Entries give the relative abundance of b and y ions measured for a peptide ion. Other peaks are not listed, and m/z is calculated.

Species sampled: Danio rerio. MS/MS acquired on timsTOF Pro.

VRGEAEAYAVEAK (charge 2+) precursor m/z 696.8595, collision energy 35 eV
BEGIN PEAKS
(1246.606,21) = b_12
(1175.569,23) = b_11
(1137.542,9) = y_11
(1080.521,18) = y_10
(1046.526,8) = b_10
(951.478,9) = y_9
(947.458,53) = b_9
(880.441,9) = y_8
(876.421,100) = b_8
(751.398,28) = y_7
(713.358,48) = b_7
(680.361,28) = y_6
(642.321,23) = b_6
(517.298,24) = y_5
(513.278,50) = b_5
(446.261,42) = y_4
(442.241,8) = b_4
(347.193,52) = y_3
(256.177,10) = b_2
(218.150,63) = y_2
END PEAKS

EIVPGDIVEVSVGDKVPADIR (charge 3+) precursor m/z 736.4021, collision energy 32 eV
BEGIN PEAKS
(1237.667,11) = b_12
(983.036,27) = y_19++
(970.532,11) = y_9
(952.499,12) = b_9
(933.502,83) = y_18++
(913.510,11) = y_8
(884.976,24) = y_17++
(798.951,27) = y_15++
(798.483,34) = y_7
(742.409,51) = y_14++
(724.388,36) = b_7
(692.875,55) = y_13++
(670.388,49) = y_6
(628.354,65) = y_12++
(611.304,48) = b_6
(578.820,11) = y_11++
(571.320,43) = y_5
(535.304,69) = y_10++
(342.202,58) = b_3
(288.203,80) = y_2
(243.134,100) = b_2
END PEAKS

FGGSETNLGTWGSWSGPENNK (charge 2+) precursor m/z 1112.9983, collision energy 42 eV
BEGIN PEAKS
(1646.756,18) = y_15
(1480.649,28) = b_14
(1419.629,39) = y_13
(1150.516,34) = b_11
(1075.480,60) = y_10
(1018.459,42) = y_9
(964.437,18) = b_10
(931.427,9) = y_8
(863.389,34) = b_9
(806.368,39) = b_8
(745.348,30) = y_7
(693.284,46) = b_7
(658.315,100) = y_6
(601.294,47) = y_5
(579.241,25) = b_6
(504.241,50) = y_4
(478.193,20) = b_5
(375.199,17) = y_3
(349.151,57) = b_4
(262.119,23) = b_3
(261.156,43) = y_2
END PEAKS

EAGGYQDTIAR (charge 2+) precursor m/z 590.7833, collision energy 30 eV
BEGIN PEAKS
(1051.517,8) = y_10
(980.480,16) = y_9
(935.411,6) = b_9
(923.458,9) = y_8
(866.437,8) = y_7
(822.326,8) = b_8
(703.373,100) = y_6
(606.252,11) = b_6
(575.315,34) = y_5
(478.193,9) = b_5
(460.288,99) = y_4
(359.240,45) = y_3
(315.130,18) = b_4
(258.108,8) = b_3
(246.156,28) = y_2
(201.087,10) = b_2
END PEAKS

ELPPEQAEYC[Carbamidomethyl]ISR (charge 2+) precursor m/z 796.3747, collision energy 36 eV
BEGIN PEAKS
(1349.615,13) = y_11
(1252.563,12) = y_10
(1155.510,47) = y_9
(1057.484,12) = b_9
(1026.467,25) = y_8
(898.409,61) = y_7
(827.372,72) = y_6
(765.378,57) = b_7
(698.329,75) = y_5
(694.341,37) = b_6
(535.266,43) = y_4
(437.239,13) = b_4
(375.235,35) = y_3
(340.187,30) = b_3
(262.151,49) = y_2
(243.134,100) = b_2
END PEAKS

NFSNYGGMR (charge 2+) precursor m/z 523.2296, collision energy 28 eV
BEGIN PEAKS
(931.409,19) = y_8
(784.341,9) = y_7
(697.309,100) = y_6
(626.257,17) = b_5
(583.266,28) = y_5
(463.194,8) = b_4
(420.202,28) = y_4
(363.181,58) = y_3
(349.151,58) = b_3
(306.159,16) = y_2
(262.119,30) = b_2
END PEAKS

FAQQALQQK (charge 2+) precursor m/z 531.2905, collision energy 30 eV
BEGIN PEAKS
(914.505,31) = y_8
(843.468,53) = y_7
(787.410,20) = b_7
(715.410,71) = y_6
(659.351,47) = b_6
(587.351,26) = y_5
(546.267,54) = b_5
(516.314,100) = y_4
(475.230,54) = b_4
(403.230,69) = y_3
(347.171,70) = b_3
(275.171,42) = y_2
END PEAKS

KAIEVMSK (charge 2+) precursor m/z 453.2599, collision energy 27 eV
BEGIN PEAKS
(777.417,65) = y_7
(759.407,14) = b_7
(706.380,41) = y_6
(672.375,20) = b_6
(593.296,80) = y_5
(541.334,32) = b_5
(464.254,100) = y_4
(442.266,25) = b_4
(365.185,74) = y_3
(313.223,25) = b_3
(234.145,50) = y_2
END PEAKS

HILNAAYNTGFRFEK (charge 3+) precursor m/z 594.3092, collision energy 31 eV
BEGIN PEAKS
(1232.606,9) = y_10
(1161.569,4) = y_9
(998.505,28) = y_8
(897.458,14) = b_8
(884.462,28) = y_7
(822.431,9) = y_14++
(817.907,12) = b_14++
(783.415,35) = y_6
(765.889,18) = y_13++
(726.393,15) = y_5
(709.347,4) = y_12++
(679.852,30) = b_12++
(652.325,21) = y_11++
(620.352,23) = b_6
(616.807,18) = y_10++
(581.288,32) = y_9++
(579.325,17) = y_4
(549.314,100) = b_5
(528.267,19) = b_10++
(499.756,14) = y_8++
(478.277,26) = b_4
(442.735,25) = y_7++
(423.224,4) = y_3
(392.211,22) = y_6++
(310.679,30) = b_6++
(276.155,14) = y_2
(251.150,33) = b_2
END PEAKS

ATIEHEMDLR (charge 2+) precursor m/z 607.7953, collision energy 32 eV
BEGIN PEAKS
(929.415,41) = y_7
(927.388,40) = b_8
(800.372,33) = y_6
(681.320,18) = b_6
(663.313,55) = y_5
(552.278,42) = b_5
(534.270,41) = y_4
(415.219,7) = b_4
(288.203,100) = y_2
END PEAKS